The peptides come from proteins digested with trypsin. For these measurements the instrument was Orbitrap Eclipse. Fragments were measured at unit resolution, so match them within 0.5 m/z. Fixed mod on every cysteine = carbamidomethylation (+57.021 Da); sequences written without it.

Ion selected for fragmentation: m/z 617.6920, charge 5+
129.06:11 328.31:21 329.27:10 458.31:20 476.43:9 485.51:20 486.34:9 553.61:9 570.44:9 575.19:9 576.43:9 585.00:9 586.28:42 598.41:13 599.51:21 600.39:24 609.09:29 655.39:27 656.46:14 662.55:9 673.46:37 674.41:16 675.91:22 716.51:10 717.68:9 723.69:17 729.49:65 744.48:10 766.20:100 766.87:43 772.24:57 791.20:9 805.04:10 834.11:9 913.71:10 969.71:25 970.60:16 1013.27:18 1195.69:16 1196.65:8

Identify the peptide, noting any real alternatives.
  RTAEQSVQCSLEDEKKPEPETNDTHR 0.99

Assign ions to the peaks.
| m/z | ion |
|---|---|
| 129.06 | a1+ |
| 458.31 | b4+ |
| 485.51 | y8++ |
| 586.28 | b5+ |
| 598.41 | y10++ |
| 609.09 | y15+++ |
| 655.39 | b6-H2O+ |
| 656.46 | b6-H2O+ isotope |
| 662.55 | y11++ |
| 673.46 | b6+ |
| 674.41 | b6+ isotope |
| 675.91 | y17+++ |
| 729.49 | y18+++ |
| 791.20 | y13++ |
| 805.04 | y20+++ |
| 834.11 | y21+++ |
| 969.71 | y16++ or y8+ |
| 1013.27 | y17++ |
| 1195.69 | y10+ |
| 1196.65 | y10+ isotope |

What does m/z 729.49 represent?
What appears at m/z 729.49 is y18+++, namely the last 18 residues (CSLEDEKKPEPETNDTHR), charge 3+.